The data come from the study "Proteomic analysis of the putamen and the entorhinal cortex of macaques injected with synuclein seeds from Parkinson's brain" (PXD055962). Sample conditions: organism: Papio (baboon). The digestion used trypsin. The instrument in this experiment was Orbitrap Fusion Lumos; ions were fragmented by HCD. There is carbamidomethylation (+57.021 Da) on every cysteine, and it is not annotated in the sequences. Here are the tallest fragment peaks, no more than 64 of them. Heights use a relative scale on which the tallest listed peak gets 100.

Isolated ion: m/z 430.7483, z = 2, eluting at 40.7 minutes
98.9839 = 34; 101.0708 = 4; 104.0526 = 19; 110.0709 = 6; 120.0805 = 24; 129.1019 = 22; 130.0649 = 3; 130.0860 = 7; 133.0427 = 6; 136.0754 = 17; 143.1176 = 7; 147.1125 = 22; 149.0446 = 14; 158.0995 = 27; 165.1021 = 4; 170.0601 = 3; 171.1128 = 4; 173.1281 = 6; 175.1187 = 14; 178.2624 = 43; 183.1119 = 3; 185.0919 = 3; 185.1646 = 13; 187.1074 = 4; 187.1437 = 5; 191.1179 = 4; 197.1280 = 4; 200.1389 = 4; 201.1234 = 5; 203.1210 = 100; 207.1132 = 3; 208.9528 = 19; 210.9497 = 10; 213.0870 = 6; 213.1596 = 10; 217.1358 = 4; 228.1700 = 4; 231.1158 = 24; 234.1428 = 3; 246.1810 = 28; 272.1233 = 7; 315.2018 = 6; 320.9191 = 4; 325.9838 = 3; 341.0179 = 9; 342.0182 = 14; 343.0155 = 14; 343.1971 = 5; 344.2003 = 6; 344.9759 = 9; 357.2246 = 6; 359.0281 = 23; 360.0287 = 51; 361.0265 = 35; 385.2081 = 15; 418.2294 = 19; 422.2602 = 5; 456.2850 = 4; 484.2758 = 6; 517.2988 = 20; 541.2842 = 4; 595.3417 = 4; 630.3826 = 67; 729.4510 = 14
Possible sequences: {"MVLVGDVK": "99%"}
Mods: none; Chemical formula: C38H69N9O11S; Precursor mass error: -1.9 ppm; Matched intensity: 42%; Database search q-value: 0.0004
Matched peaks: y1 = 147.1125; y2 = 246.1810; y4 = 418.2294; y5 = 517.2988; y6 = 630.3826; y7 = 729.4510; b2 = 231.1158; b3 = 344.2003; y1-H2O = 129.1019; y1-NH3 = 130.0860; y2-H2O = 228.1700; y3-H2O = 343.1971; a2 = 203.1210; int(VGD) = 272.1233; int(LVGD) = 385.2081; immonium M = 104.0526